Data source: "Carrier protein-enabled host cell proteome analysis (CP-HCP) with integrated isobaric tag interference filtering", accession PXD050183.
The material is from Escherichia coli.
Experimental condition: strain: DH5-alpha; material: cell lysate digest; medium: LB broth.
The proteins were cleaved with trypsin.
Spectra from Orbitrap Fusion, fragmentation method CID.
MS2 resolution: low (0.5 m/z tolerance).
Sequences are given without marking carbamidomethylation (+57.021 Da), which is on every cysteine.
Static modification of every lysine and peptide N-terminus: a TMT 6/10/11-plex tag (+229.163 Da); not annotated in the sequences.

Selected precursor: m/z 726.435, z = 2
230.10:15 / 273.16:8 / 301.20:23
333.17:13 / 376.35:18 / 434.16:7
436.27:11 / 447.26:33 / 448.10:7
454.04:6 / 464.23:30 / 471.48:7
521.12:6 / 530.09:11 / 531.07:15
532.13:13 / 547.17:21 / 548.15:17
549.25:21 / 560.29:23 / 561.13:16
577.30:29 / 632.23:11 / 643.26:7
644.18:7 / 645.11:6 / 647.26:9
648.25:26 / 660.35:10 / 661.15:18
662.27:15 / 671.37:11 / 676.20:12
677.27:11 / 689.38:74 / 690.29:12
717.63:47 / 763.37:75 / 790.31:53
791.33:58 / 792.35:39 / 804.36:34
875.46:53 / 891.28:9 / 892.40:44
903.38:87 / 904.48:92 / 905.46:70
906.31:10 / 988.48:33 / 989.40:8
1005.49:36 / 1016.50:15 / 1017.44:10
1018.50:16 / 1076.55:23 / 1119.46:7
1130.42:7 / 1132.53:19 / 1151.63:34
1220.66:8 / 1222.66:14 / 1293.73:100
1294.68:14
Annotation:
a1 273.16
b1 301.20
y1 376.35
a2 436.27
y2 447.26
y2 iso1 448.10
b2 464.23
a3 549.25
y3 560.29
b3 577.30
b4 648.25
y4-H2O 671.37
y4 689.38
y4 iso1 690.29
p-H2O²⁺ 717.63
b5 763.37
y5 804.36
y6 875.46
b6 892.40
y7 988.48
y7 iso1 989.40
b7 1005.49
b8 1076.55
y8 1151.63
Peptide matches:
#1 AYLADEIAK - 99%
Modifications: only the fixed ones
Monoisotopic mass: 1450.8437 Da
Share of listed intensity explained: 45%
Bond coverage: 8 of 8
Cleavage: one end was not made by the enzyme
Order not fixed by the main ion series: none